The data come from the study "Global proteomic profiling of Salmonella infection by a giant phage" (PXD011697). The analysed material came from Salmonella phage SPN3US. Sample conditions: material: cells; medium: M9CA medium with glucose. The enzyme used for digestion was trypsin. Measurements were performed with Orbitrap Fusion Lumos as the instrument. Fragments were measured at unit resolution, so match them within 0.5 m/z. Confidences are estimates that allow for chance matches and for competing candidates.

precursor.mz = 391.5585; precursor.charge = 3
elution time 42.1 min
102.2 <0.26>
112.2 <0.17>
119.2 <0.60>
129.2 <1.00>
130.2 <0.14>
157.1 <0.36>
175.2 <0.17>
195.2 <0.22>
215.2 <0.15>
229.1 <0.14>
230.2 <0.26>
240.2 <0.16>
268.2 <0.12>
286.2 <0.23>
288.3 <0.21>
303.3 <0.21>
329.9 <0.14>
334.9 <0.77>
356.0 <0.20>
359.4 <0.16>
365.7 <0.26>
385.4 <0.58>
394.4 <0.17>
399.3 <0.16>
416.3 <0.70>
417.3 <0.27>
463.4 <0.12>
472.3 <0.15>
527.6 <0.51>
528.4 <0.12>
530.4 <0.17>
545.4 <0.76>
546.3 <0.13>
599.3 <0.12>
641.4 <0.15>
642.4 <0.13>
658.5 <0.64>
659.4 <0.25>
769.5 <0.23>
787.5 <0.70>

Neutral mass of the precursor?
With 1.00728 as the proton mass, (m/z − 1.00728) × 3 = 1171.654 Da.

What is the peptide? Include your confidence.
TQGVELEIRK, 99%

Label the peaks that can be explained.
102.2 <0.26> [unassigned]
112.2 <0.17> [unassigned]
119.2 <0.60> [unassigned]
129.2 <1.00> [y1-H2O]
130.2 <0.14> [unassigned]
157.1 <0.36> [unassigned]
175.2 <0.17> [unassigned]
195.2 <0.22> [unassigned]
215.2 <0.15> [unassigned]
229.1 <0.14> [unassigned]
230.2 <0.26> [b2]
240.2 <0.16> [unassigned]
268.2 <0.12> [unassigned]
286.2 <0.23> [y2-NH3]
288.3 <0.21> [unassigned]
303.3 <0.21> [y2]
329.9 <0.14> [y5++]
334.9 <0.77> [unassigned]
356.0 <0.20> [unassigned]
359.4 <0.16> [unassigned]
365.7 <0.26> [unassigned]
385.4 <0.58> [unassigned]
394.4 <0.17> [y6++]
399.3 <0.16> [y3-NH3]
416.3 <0.70> [y3]
417.3 <0.27> [y3 13C]
463.4 <0.12> [y8-H2O++]
472.3 <0.15> [y8++]
527.6 <0.51> [unassigned]
528.4 <0.12> [unassigned]
530.4 <0.17> [unassigned]
545.4 <0.76> [y4]
546.3 <0.13> [y4 13C]
599.3 <0.12> [unassigned]
641.4 <0.15> [y5-NH3]
642.4 <0.13> [unassigned]
658.5 <0.64> [y5]
659.4 <0.25> [y5 13C]
769.5 <0.23> [y6-H2O]
787.5 <0.70> [y6]

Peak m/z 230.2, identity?
The ion b2 gives the peak at m/z 230.2; it corresponds to the first 2 residues (TQ), charge 1+.

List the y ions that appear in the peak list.
y2, y3, y4, y5, y6 and y8.